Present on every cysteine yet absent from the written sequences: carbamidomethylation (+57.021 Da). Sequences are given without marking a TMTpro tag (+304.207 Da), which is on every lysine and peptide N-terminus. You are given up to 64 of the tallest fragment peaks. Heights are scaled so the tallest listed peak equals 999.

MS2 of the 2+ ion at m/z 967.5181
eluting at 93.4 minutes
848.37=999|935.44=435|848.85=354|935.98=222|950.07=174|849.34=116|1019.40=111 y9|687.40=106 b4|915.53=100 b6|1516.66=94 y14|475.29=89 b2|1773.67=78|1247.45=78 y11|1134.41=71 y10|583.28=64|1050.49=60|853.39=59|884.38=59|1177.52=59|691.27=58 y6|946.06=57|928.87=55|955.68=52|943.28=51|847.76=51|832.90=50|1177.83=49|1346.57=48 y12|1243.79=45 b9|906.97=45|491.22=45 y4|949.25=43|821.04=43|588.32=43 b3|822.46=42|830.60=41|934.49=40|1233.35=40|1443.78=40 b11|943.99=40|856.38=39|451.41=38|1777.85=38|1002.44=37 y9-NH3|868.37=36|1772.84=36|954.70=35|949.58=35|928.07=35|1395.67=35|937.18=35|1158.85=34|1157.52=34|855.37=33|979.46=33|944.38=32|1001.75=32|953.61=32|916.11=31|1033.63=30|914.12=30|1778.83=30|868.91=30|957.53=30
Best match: LGLVLDQAEAEGVCR (90%)
Mods: only the fixed ones
Elemental formula: C76[13C]7H141N21[15N]2O27S
Mass error: -2.4 ppm
Matched intensity: 19%
Bonds covered: 8 of 14
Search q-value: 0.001
Protein: Calcyphosin (CAPS, A0A5F7ZLB5)
Location: 168-182
Organism: Macaca mulatta
Observed mass: 1933.022 Da

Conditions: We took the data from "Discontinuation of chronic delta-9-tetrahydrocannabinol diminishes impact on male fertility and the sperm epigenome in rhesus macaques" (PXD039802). The material is from Macaca mulatta. Conditions of this sample: run type: fraction series; material: seminal fluid; mixed conditions: pre-THC, moderate THC, heavy THC and post-discontinuation samples plus pooled reference. Protease: trypsin. Spectra from Orbitrap Fusion. Fragments were measured at unit resolution, so match them within 0.5 m/z.